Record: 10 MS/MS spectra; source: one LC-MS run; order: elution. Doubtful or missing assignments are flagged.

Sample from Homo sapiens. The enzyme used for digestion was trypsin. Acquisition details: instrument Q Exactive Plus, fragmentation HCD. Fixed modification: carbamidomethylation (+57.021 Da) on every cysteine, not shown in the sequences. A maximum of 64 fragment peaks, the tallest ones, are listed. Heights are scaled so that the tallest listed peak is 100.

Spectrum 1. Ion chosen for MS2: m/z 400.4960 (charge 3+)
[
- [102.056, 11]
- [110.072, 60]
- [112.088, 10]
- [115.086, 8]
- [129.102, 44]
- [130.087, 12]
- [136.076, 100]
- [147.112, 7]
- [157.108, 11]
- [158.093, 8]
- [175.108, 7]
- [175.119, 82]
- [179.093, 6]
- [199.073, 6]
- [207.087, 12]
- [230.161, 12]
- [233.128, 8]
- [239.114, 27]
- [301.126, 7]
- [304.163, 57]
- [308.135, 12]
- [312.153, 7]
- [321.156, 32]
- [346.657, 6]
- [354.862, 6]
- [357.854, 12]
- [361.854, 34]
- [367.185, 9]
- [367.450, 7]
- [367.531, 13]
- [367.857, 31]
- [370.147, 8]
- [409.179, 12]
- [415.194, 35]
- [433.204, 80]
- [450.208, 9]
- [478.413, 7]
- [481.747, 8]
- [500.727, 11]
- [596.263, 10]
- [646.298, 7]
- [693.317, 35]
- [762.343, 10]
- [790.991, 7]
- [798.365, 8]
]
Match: TTHS(+79.97)PYEER (95%)
Intensity explained: 63%
Backbone bonds with an ion: 5 of 8
Protein: Putative RNA-binding protein 15B (RBM15B, Q8NDT2)
Protein positions: 606-614
Observed mass: 1198.466 Da
Fragment ions: 175.119 -> y1 +R, 304.163 -> y2 +E, 433.204 -> y3 +E, 596.263 -> y4 +Y, 693.317 -> y5 +P, 157.108 -> y1-18, 158.093 -> y1-17, 415.194 -> y3-18, 762.343 -> y6-98, 450.208 -> y7-98(2+), 500.727 -> y8-98(2+), 409.179 -> b4-98, 175.108 -> a2, 239.114 -> internal TH, 102.056 -> immonium E, 110.072 -> immonium H, 112.088 -> immonium R-17, 136.076 -> immonium Y

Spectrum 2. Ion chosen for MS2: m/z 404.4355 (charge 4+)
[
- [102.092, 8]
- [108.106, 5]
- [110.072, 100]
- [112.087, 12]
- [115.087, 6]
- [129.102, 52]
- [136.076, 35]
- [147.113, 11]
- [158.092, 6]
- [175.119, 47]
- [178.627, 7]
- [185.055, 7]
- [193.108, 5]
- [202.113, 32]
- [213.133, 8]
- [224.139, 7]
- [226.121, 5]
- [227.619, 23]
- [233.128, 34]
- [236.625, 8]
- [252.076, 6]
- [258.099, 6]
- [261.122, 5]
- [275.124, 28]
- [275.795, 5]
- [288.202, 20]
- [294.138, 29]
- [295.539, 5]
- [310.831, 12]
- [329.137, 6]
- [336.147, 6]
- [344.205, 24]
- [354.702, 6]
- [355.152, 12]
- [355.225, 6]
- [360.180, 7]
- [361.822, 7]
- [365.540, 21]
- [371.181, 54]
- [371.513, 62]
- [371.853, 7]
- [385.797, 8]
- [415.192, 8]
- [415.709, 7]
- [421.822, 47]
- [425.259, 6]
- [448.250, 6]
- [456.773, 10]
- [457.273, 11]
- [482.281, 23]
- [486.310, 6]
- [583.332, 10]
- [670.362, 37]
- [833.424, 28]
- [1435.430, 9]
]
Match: HHKS(+79.97)DPYSTGHLR (99%)
Intensity explained: 50%
Backbone bonds with an ion: 10 of 12
Protein: Bromodomain-containing protein 4 (BRD4, O60885)
Protein positions: 1048-1060
Observed mass: 1613.713 Da
Fragment ions: 175.119 -> y1 +R, 288.202 -> y2 +L, 425.259 -> y3 +H, 213.133 -> y3(2+), 482.281 -> y4 +G, 583.332 -> y5 +T, 670.362 -> y6 +S, 833.424 -> y7 +Y, 310.831 -> y8(3+) +P, 275.124 -> b2 +HH, 202.113 -> b3(2+) +K, 158.092 -> y1-17, 233.128 -> y4-17(2+), 193.108 -> b3-18(2+), 236.625 -> b4-98(2+), 294.138 -> b5-98(2+), 261.122 -> internal PY, 110.072 -> immonium H, 112.087 -> immonium R-17, 136.076 -> immonium Y

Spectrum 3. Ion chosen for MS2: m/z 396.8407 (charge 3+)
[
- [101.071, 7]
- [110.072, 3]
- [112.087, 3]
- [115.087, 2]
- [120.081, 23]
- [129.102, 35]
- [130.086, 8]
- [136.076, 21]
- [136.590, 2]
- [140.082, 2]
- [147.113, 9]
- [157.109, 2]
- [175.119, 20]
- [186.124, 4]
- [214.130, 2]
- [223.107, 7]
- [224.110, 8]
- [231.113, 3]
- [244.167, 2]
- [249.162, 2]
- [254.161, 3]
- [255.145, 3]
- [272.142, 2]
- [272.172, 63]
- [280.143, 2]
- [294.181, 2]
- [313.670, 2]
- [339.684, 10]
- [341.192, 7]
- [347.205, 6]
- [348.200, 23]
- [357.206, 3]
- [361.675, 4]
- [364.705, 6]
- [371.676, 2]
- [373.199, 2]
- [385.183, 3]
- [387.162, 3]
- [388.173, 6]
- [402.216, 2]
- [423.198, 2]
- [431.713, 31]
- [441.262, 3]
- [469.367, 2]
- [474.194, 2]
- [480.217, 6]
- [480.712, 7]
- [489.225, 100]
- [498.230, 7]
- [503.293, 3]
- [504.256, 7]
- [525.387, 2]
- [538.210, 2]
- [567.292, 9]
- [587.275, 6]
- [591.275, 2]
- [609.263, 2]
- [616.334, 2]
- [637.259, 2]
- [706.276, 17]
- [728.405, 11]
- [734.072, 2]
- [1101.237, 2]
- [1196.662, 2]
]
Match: IDRDSYS(+79.97)PR (95%)
Intensity explained: 50%
Backbone bonds with an ion: 4 of 8
Protein: Protein SCAF11 (SCAF11, Q99590)
Protein positions: 957-965
Observed mass: 1187.500 Da
Fragment ions: 175.119 -> y1 +R, 272.172 -> y2 +P, 136.590 -> y2(2+), 538.210 -> y8(2+), 587.275 -> b5, 157.109 -> y1-18, 254.161 -> y2-18, 255.145 -> y2-17, 341.192 -> y3-98, 504.256 -> y4-98, 431.713 -> y7-98(2+), 489.225 -> y8-98(2+), 387.162 -> internal DRD, 474.194 -> internal DRDS, 112.087 -> immonium R-17, 136.076 -> immonium Y

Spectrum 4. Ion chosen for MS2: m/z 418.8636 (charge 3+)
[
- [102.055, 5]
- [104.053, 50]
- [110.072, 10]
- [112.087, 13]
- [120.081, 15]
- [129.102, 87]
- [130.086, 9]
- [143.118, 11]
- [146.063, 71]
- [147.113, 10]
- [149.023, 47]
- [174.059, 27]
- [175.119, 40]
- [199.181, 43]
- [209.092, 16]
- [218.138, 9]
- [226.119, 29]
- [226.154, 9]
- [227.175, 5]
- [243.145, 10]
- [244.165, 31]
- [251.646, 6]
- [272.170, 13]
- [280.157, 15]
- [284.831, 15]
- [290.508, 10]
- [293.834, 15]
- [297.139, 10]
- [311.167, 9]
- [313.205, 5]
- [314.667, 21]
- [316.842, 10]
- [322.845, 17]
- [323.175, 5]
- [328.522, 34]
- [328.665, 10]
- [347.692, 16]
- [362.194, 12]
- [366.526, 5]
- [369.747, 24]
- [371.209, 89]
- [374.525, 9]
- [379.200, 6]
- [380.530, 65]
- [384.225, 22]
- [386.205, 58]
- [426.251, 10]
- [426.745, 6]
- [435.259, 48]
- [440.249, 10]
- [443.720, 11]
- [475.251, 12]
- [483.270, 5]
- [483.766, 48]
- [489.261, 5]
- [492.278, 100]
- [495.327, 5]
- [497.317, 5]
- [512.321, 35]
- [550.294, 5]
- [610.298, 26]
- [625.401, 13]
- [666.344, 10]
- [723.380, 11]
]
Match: QNSSDLS(+79.97)AKPK (90%)
Intensity explained: 22%
Backbone bonds with an ion: 4 of 10
Protein: Adhesion G-protein coupled receptor F1 (ADGRF1, Q5T601)
Protein positions: 865-875
Observed mass: 1253.569 Da
Fragment ions: 147.113 -> y1 +K, 244.165 -> y2 +P, 610.298 -> y5 +S(+79.97)AK, 723.380 -> y6 +L, 362.194 -> y6(2+), 129.102 -> y1-18, 130.086 -> y1-17, 226.154 -> y2-18, 512.321 -> y5-98, 297.139 -> y5-17(2+), 625.401 -> y6-98, 313.205 -> y6-98(2+), 386.205 -> p-98(3+)

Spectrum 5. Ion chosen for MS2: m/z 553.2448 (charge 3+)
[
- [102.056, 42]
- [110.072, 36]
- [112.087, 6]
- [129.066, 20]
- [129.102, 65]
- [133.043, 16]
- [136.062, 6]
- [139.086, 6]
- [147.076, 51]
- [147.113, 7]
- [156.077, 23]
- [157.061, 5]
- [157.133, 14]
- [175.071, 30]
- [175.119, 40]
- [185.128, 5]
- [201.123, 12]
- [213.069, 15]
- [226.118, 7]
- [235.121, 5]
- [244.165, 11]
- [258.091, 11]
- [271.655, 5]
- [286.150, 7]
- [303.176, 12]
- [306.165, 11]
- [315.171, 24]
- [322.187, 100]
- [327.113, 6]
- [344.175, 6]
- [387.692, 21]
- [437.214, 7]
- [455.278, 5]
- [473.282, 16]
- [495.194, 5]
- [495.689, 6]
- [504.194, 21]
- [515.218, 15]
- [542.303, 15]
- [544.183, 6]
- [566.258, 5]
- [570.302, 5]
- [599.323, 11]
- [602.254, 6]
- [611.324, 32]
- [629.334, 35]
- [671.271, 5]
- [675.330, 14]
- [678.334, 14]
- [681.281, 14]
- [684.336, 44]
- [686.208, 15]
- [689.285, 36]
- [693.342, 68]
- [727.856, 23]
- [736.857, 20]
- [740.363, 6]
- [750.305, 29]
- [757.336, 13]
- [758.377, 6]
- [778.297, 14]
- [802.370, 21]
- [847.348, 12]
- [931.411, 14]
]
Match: SSGGREDLESS(+79.97)GLQR (98%)
Intensity explained: 39%
Backbone bonds with an ion: 7 of 14
Protein: Jupiter microtubule associated homolog 1 (JPT1, Q9UK76)
Protein positions: 70-84
Observed mass: 1656.713 Da
Fragment ions: 175.119 -> y1 +R, 303.176 -> y2 +Q, 473.282 -> y4 +GL, 175.071 -> b2 +SS, 689.285 -> b7, 802.370 -> b8 +L, 931.411 -> b9 +E, 286.150 -> y2-17, 542.303 -> y5-98, 271.655 -> y5-98(2+), 629.334 -> y6-98, 315.171 -> y6-98(2+), 758.377 -> y7-98, 693.342 -> y13-98(2+), 736.857 -> y14-98(2+), 157.061 -> b2-18, 671.271 -> b7-18, 147.076 -> a2, 102.056 -> immonium E, 112.087 -> immonium R-17

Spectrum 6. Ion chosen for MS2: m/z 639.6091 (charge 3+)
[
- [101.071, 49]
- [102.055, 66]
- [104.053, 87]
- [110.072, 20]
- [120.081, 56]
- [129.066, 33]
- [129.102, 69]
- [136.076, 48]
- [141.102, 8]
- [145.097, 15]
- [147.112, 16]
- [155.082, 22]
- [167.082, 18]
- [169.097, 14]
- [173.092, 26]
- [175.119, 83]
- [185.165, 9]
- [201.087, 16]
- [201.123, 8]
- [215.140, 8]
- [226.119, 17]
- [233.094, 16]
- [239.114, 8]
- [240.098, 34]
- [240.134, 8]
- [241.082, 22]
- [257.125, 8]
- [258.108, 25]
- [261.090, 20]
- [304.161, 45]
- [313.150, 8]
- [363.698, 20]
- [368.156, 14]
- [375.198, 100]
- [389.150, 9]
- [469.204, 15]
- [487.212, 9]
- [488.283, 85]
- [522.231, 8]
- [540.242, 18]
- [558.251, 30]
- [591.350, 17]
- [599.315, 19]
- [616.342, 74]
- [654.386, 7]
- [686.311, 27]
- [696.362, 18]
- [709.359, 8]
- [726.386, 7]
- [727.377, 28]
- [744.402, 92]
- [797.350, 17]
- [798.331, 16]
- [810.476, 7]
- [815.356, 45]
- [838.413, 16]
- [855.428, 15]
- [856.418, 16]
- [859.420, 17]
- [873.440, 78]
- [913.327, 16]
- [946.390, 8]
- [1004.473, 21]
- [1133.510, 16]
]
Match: ATASSS(+79.97)AQEMEQQLAER (40%); or ATASS(+79.97)SAQEMEQQLAER (25%); or ATAS(+79.97)SSAQEMEQQLAER (25%)
The doubt is over which residue is modified.
Protein: COP9 signalosome complex subunit 7b (COPS7B, Q9H9Q2)
Protein positions: 222-238
Observed mass: 1915.805 Da
Fragment ions (top candidate): 175.119 -> y1 +R, 304.161 -> y2 +E, 375.198 -> y3 +A, 488.283 -> y4 +L, 616.342 -> y5 +Q, 744.402 -> y6 +Q, 873.440 -> y7 +E, 1004.473 -> y8 +M, 173.092 -> b2 +AT, 913.327 -> b9, 599.315 -> y5-17, 726.386 -> y6-18, 727.377 -> y6-17, 363.698 -> y6-18(2+), 855.428 -> y7-18, 856.418 -> y7-17, 155.082 -> b2-18, 226.119 -> b3-18, 313.150 -> b4-18, 487.212 -> b6-98, 558.251 -> b7-98, 686.311 -> b8-98, 815.356 -> b9-98, 946.390 -> b10-98, 145.097 -> a2, 201.087 -> internal AE, 233.094 -> internal EM-28, 240.098 -> internal QE-18, 257.125 -> internal QQ, 258.108 -> internal QE, 261.090 -> internal EM, 389.150 -> internal QEM, 101.071 -> immonium Q, 102.055 -> immonium E, 104.053 -> immonium M

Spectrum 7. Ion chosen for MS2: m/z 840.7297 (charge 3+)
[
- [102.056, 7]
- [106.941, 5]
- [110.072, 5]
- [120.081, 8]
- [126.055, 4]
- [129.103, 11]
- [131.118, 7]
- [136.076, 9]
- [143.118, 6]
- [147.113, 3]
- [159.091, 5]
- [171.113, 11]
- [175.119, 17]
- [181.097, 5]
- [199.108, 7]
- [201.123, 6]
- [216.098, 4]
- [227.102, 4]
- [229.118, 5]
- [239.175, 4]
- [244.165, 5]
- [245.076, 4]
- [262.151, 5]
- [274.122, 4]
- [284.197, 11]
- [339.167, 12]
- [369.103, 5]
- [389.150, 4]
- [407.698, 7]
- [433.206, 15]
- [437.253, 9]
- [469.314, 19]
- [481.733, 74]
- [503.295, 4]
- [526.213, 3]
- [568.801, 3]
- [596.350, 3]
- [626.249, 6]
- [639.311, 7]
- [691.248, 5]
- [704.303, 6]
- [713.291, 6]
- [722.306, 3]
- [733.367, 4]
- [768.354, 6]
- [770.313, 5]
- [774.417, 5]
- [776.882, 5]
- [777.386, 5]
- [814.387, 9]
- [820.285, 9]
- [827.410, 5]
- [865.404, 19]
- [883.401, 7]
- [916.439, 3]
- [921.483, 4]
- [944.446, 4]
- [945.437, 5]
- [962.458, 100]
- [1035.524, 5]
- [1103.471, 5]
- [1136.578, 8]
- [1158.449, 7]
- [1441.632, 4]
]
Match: GLIPSS(+79.97)PQNEPTASVPPESDVYR (60%); or GLIPS(+79.97)SPQNEPTASVPPESDVYR (20%); or GLIPSSPQNEPT(+79.97)ASVPPESDVYR (5%); or GLIPSSPQNEPTAS(+79.97)VPPESDVYR (5%)
The doubt is over which residue is modified.
Protein: Isoform 2 of PDZ and LIM domain protein 3 (PDLIM3, Q53GG5-2)
Protein positions: 165-187
Observed mass: 2519.167 Da
Fragment ions (top candidate): 175.119 -> y1 +R, 437.253 -> y3 +VY, 639.311 -> y5 +SD, 768.354 -> y6 +E, 865.404 -> y7 +P, 433.206 -> y7(2+), 962.458 -> y8 +P, 481.733 -> y8(2+), 171.113 -> b2 +GL, 284.197 -> b3 +I, 1103.471 -> b10, 944.446 -> y8-18, 945.437 -> y8-17, 1441.632 -> b14-18, 143.118 -> a2, 181.097 -> internal PT-18, 199.108 -> internal PT, 227.102 -> internal EP, 526.213 -> internal PPESD, 691.248 -> internal PSS(+79.97)PQN, 102.056 -> immonium E, 136.076 -> immonium Y

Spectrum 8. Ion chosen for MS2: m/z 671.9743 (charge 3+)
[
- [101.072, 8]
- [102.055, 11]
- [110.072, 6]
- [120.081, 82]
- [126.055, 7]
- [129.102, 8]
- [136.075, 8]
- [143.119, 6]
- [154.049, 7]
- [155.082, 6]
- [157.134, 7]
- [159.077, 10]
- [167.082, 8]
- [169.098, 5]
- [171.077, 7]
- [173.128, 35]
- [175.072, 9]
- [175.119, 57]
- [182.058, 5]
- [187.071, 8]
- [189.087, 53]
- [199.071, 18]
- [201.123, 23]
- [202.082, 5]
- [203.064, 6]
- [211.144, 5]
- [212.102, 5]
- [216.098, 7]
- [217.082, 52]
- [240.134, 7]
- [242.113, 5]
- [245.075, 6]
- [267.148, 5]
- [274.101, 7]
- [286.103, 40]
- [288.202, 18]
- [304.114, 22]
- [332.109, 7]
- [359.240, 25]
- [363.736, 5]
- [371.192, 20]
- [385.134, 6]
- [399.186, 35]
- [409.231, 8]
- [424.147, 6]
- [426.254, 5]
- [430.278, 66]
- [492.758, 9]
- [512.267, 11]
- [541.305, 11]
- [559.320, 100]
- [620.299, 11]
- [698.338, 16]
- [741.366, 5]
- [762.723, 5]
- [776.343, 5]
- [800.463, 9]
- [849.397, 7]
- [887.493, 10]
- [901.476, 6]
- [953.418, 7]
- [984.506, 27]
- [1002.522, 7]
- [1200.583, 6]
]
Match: SESLIDAS(+79.97)EDSQLEAAIR (70%); or SESLIDASEDS(+79.97)QLEAAIR (20%)
The doubt is over which residue is modified.
Protein: UBX domain-containing protein 7 (UBXN7, O94888)
Protein positions: 278-295
Observed mass: 2012.901 Da
Fragment ions (top candidate): 175.119 -> y1 +R, 288.202 -> y2 +I, 359.240 -> y3 +A, 430.278 -> y4 +A, 559.320 -> y5 +E, 800.463 -> y7 +QL, 887.493 -> y8 +S, 1002.522 -> y9 +D, 217.082 -> b2 +SE, 304.114 -> b3 +S, 541.305 -> y5-18, 984.506 -> y9-18, 492.758 -> y9-18(2+), 1200.583 -> y11-98, 199.071 -> b2-18, 286.103 -> b3-18, 399.186 -> b4-18, 512.267 -> b5-18, 698.338 -> b7-18, 189.087 -> a2, 159.077 -> internal DA-28, 173.128 -> internal SL-28, 175.072 -> internal DS-28, 187.071 -> internal DA, 201.123 -> internal SL, 203.064 -> internal DS, 216.098 -> internal SQ, 245.075 -> internal ED, 332.109 -> internal EDS, 371.192 -> internal QLE, 101.072 -> immonium Q, 102.055 -> immonium E

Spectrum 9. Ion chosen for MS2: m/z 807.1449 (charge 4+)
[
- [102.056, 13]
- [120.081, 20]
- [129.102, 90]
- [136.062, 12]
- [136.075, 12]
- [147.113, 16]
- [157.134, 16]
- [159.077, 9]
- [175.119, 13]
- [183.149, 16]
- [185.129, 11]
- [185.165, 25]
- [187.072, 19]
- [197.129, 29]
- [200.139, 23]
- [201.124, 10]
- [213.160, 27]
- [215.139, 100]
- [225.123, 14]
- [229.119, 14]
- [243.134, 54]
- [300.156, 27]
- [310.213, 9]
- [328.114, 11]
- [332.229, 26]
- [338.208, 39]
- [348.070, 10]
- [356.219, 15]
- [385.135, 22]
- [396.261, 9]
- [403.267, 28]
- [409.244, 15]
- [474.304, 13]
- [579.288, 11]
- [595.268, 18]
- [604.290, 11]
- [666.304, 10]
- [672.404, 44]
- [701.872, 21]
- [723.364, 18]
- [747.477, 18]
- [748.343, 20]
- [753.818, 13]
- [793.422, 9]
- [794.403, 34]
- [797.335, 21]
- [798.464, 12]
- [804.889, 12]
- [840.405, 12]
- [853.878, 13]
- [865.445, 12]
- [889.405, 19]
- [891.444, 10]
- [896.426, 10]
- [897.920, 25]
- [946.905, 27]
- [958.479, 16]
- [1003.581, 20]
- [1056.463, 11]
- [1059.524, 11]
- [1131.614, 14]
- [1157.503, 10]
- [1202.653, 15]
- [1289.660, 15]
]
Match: ELLAKPIGPDDAIDALSSDFTCGS(+79.97)PTAAGKK (99%)
Intensity explained: 72%
Backbone bonds with an ion: 14 of 30
Observed mass: 3224.550 Da
Fragment ions: 147.113 -> y1 +K, 332.229 -> y3 +GK, 403.267 -> y4 +A, 474.304 -> y5 +A, 672.404 -> y7 +PT, 896.426 -> y9 +GS(+79.97), 1056.463 -> y10 +C, 1157.503 -> y11 +T, 753.818 -> y14(2+) +SDF, 797.335 -> y15(2+) +S, 853.878 -> y16(2+) +L, 946.905 -> y18(2+) +DA, 243.134 -> b2 +EL, 356.219 -> b3 +L, 129.102 -> y1-18, 958.479 -> y10-98, 1059.524 -> y11-98, 748.343 -> y15-98(2+), 804.889 -> y16-98(2+), 840.405 -> y17-98(2+), 897.920 -> y18-98(2+), 225.123 -> b2-18, 338.208 -> b3-18, 409.244 -> b4-18, 747.477 -> b7-18, 1131.614 -> b11-18, 1202.653 -> b12-18, 102.056 -> a1, 215.139 -> a2, 157.134 -> internal LA-28, 159.077 -> internal DA-28, 185.129 -> internal LA, 187.072 -> internal DA, 200.139 -> internal AK, 201.124 -> internal LS, 229.119 -> internal ID, 300.156 -> internal DAI, 328.114 -> internal PDD, 385.135 -> internal GPDD, 396.261 -> internal KPIG, 595.268 -> internal PIGPDD, 120.081 -> immonium F

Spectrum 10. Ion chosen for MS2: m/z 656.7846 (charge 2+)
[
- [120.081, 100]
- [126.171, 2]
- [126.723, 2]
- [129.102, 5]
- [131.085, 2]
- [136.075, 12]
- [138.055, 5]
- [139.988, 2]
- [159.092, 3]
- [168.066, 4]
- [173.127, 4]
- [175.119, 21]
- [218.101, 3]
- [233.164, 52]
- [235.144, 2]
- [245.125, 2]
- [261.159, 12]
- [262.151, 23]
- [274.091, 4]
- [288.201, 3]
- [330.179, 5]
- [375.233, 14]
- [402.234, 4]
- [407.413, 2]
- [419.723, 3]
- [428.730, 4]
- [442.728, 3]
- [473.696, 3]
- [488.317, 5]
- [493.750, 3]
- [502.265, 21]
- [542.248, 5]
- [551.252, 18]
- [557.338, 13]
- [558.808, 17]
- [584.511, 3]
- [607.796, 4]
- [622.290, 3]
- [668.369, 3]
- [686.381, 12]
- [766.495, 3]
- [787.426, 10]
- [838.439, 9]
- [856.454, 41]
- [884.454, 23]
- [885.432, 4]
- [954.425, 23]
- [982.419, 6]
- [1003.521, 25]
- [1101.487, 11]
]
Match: IFS(+79.97)TES(+79.97)LLSR (98%)
Intensity explained: 58%
Backbone bonds with an ion: 5 of 9
Protein: Lymphocyte transmembrane adapter 1 (LAX1, Q8IWV1)
Protein positions: 113-122
Observed mass: 1311.555 Da
Fragment ions: 175.119 -> y1 +R, 262.151 -> y2 +S, 375.233 -> y3 +L, 488.317 -> y4 +L, 261.159 -> b2 +IF, 245.125 -> y2-17, 557.338 -> y5-98, 686.381 -> y6-98, 787.426 -> y7-98, 954.425 -> y8-98, 1101.487 -> y9-98, 551.252 -> y9-98(2+), 330.179 -> b3-98, 233.164 -> a2, 607.796 -> p-98(2+), 120.081 -> immonium F